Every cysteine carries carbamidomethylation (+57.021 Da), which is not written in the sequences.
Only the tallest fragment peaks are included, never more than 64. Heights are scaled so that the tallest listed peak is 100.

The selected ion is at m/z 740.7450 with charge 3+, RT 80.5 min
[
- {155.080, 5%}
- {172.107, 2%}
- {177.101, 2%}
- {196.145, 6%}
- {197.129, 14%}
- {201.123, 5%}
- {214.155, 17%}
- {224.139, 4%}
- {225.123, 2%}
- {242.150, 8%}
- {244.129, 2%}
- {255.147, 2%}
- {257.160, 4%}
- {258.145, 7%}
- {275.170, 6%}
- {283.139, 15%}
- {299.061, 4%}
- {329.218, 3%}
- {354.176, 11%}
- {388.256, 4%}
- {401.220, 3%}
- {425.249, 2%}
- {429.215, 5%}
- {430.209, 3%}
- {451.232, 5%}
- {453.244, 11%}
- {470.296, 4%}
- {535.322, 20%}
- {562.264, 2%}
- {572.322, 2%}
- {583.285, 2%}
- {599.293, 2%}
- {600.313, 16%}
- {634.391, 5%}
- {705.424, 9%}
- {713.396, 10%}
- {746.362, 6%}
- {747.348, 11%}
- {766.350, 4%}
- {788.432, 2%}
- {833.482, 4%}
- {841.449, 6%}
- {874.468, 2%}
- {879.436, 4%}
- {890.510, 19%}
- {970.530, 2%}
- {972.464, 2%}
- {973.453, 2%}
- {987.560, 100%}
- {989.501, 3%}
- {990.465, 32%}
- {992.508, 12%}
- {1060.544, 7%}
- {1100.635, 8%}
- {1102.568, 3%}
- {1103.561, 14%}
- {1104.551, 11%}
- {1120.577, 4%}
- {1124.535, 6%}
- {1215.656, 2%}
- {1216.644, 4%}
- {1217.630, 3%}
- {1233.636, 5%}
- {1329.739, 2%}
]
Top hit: QLGFGNFKDILPGQAVFIQK
Match confidence: 99%
Alternatives: none in contention
Modifications: none
Calculated monoisotopic mass: 2219.2103 Da
Precursor error: +1.3 ppm
Intensity explained: 73%
Backbone bonds with an ion: 10 of 19
From protein: Amidophosphoribosyltransferase (SMACR_04380, A0A8S8ZJQ4)
Location: 223-242
Order taken from the database: Q1-L2, G3-I10, Q19-K20
Peak annotations: int. PG 155.080, a_2 214.155, b_2-18 224.139, b_2-17 225.123, b_2 242.150, int. KD 244.129, y_2-18 257.160, y_2-17 258.145, y_2 275.170, int. PGQ 283.139, int. PGQA 354.176, y_3 388.256, b_4-17 429.215, int. PGQAV 453.244, int. KDIL 470.296, y_4 535.322, b_6-18 599.293, int. PGQAVF 600.313, y_5 634.391, y_6 705.424, b_7-18 746.362, b_7-17 747.348, y_7 833.482, y_8 890.510, y_9-17 970.530, y_9 987.560, b_9-17 990.465, y_10 1100.635, b_10-18 1102.568, b_10-17 1103.561, b_10 1120.577, b_11-18 1215.656, b_11-17 1216.644

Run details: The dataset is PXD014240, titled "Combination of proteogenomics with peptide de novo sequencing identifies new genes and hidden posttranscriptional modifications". Sample source (organism): Sordaria macrospora. Experimental condition: strain: R19027 (wild type); genotype: wild type; genome: PRJNA391581; material: mycelium; time: 7 days; medium: BMM liquid medium; method: trypsin digestion, pH 8. Proteins were proteolysed with trypsin.